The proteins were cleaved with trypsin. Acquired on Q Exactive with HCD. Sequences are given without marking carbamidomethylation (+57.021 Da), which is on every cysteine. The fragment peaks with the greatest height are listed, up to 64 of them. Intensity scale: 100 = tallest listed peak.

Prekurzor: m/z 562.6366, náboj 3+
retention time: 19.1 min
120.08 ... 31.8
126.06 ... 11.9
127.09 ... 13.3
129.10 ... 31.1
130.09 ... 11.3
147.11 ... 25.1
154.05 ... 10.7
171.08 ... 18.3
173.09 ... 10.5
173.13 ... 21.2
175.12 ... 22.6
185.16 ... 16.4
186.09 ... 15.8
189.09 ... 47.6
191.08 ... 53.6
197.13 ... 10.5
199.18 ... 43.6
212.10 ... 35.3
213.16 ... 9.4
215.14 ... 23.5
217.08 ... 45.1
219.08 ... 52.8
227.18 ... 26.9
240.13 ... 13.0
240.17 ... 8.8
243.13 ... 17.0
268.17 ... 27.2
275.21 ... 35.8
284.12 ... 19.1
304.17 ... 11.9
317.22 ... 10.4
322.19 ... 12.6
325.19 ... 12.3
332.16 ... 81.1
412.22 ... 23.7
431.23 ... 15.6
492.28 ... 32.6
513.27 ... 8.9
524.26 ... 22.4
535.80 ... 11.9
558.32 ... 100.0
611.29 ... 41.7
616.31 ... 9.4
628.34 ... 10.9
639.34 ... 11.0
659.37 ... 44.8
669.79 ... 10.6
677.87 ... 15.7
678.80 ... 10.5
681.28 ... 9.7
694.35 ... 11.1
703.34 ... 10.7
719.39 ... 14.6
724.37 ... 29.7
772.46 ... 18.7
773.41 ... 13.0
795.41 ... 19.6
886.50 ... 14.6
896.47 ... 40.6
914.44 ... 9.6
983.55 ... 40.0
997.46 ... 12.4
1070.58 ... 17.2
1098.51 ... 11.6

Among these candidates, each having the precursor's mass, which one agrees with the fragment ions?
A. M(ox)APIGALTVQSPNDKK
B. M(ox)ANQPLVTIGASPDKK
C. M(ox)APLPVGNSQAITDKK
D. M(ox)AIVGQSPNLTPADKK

Chosen: D (M(ox)AIVGQSPNLTPADKK). Tally of matched b and y ions: 3 for A, 3 for B, 3 for C and 18 for D.

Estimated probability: 99%
Labelled peaks: y5 at 558.32, b3 at 332.16, a2 at 191.08, b2 at 219.08, y6 at 659.37, y9 at 983.55, y2 at 275.21, internal PN at 212.10, y9++ at 492.28, y1-H2O at 129.10, b3-CH4SO at 268.17, y1 at 147.11, internal SPNL at 412.22, internal LT at 215.14, internal PAD at 284.12, y7 at 772.46, y10 at 1070.58, internal IV-CO at 185.16, internal GQ at 186.09, y13++ at 677.87, b4 at 431.23, y8 at 886.50, internal PNL at 325.19, y10++ at 535.80, a3 at 304.17, y1-NH3 at 130.09, b7-CH4SO at 639.34, y12++ at 628.34, b7 at 703.34, internal LT-H2O at 197.13, b9 at 914.44, internal IV at 213.16, b6 at 616.31